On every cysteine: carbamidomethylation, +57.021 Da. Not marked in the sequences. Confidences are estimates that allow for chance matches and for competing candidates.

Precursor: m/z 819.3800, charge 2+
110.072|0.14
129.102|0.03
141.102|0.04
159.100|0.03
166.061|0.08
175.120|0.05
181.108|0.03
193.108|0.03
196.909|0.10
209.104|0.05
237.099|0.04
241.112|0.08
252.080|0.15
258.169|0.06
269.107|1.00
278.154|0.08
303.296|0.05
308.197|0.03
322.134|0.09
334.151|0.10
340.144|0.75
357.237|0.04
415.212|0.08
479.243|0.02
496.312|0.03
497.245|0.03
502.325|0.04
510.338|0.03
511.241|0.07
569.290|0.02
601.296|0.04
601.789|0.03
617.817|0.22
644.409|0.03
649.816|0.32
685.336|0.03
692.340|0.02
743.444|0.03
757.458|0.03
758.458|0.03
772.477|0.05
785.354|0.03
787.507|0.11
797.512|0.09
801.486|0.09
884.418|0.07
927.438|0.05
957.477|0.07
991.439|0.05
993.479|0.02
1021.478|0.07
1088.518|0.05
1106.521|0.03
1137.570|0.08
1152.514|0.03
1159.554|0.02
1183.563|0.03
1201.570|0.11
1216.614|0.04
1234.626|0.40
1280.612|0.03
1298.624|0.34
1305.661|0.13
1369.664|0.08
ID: MHAPPINM[Oxidation]ESVHMK
Chance of being right: 0.90
PTMs: oxidation on M8; Theoretical neutral mass: 1636.7524 Da; Error: -4.2 ppm; Backbone bonds with an ion: 6 of 13; From protein: Coatomer subunit delta (ARCN1, P48444); Protein positions: 264-277; Taxon: Homo sapiens; Neutral mass: 1636.745 Da; Order not shown by the fragments: M1-H2, P5-I6, N7-V11, M13-K14
Ion assignments:
110.072 → immonium H
129.102 → y1-H2O
181.108 → int. HA-CO
209.104 → int. HA
241.112 → a2
269.107 → b2
278.154 → y2
308.197 → int. PPI
322.134 → b3-H2O
340.144 → b3
415.212 → y3
569.290 → y10-CH4SO(2+)
601.296 → y10(2+)
617.817 → y11-CH4SO(2+)
649.816 → y11(2+)
685.336 → y12(2+)
927.438 → y8-CH4SO
991.439 → y8
1137.570 → y10-CH4SO
1159.554 → b11-CH4SO
1183.563 → y10-H2O
1201.570 → y10
1234.626 → y11-CH4SO
1280.612 → y11-H2O
1298.624 → y11
1305.661 → y12-CH4SO
1369.664 → y12

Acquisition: Sample from Homo sapiens. Recorded for this sample: strain: HEK293; material: cells; extract: total proteome; method: SILAC labelling; fraction: 12. The protease here was trypsin. Fragmentation | HCD.